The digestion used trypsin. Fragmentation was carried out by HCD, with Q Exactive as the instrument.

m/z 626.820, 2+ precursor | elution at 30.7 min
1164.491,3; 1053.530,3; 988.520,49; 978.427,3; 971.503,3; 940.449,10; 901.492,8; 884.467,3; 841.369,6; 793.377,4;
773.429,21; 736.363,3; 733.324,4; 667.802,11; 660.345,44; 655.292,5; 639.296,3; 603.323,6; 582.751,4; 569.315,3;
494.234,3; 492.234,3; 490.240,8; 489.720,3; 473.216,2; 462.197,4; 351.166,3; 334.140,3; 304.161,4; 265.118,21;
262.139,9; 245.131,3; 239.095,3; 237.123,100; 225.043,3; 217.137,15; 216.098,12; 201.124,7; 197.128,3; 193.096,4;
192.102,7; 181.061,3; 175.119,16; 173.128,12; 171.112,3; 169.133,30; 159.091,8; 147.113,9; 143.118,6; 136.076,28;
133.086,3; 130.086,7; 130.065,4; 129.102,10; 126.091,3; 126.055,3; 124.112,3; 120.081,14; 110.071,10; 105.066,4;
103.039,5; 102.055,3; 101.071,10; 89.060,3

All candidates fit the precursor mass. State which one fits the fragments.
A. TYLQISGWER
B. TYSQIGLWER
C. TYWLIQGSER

Result: B, TYSQIGLWER.

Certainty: 99%
Peaks accounted for: [(101.07, "imm. Q"), (102.06, "imm. E"), (136.08, "imm. Y"), (143.12, "int. IG-CO"), (159.09, "imm. W"), (171.11, "int. IG"), (175.12, "y1"), (216.10, "int. SQ"), (237.12, "a2"), (265.12, "b2"), (304.16, "y2"), (334.14, "b3-H2O"), (462.20, "b4-H2O"), (473.22, "y3-NH3"), (490.24, "y3"), (603.32, "y4"), (660.35, "y5"), (773.43, "y6"), (884.47, "y7-NH3"), (901.49, "y7"), (988.52, "y8")]